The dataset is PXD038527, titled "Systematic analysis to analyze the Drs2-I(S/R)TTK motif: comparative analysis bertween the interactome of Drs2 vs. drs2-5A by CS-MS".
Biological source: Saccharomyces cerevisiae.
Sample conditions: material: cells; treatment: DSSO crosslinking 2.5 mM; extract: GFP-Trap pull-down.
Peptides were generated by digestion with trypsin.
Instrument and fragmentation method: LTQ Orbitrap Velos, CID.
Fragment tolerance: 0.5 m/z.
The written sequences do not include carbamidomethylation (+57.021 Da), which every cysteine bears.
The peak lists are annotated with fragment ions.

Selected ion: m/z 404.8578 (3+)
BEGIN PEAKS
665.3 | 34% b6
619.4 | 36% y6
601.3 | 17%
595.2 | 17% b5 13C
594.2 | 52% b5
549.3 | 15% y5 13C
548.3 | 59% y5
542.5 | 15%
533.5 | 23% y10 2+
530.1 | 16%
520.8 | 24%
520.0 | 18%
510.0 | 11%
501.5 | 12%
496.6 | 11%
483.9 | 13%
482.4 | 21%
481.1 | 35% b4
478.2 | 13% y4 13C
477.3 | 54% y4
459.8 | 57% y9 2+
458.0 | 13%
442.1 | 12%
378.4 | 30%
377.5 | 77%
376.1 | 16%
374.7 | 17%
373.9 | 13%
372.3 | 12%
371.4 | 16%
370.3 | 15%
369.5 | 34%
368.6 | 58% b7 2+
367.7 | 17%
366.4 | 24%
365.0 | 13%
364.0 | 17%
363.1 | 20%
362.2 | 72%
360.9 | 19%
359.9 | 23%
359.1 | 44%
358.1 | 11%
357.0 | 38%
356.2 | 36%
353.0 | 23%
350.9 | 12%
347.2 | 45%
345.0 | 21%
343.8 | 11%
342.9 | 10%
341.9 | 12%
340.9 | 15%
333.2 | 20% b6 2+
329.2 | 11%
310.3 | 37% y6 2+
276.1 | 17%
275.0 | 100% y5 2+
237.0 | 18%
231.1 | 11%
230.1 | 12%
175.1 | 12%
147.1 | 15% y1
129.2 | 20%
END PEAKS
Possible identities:
#1 M(+15.99)M(+15.99)DALAASDKK: 0.99
Modifications: oxidation on M1 and oxidation on M2; Elemental formula: C48H85N13O19S2; Matched intensity: 39%; Protein match: Rho-GTPase-activating protein RGD2 (RGD2, P43556); Species: Saccharomyces cerevisiae; Neutral mass: 1211.552 Da; Order not fixed by the main ion series: D3-A4, S8-K10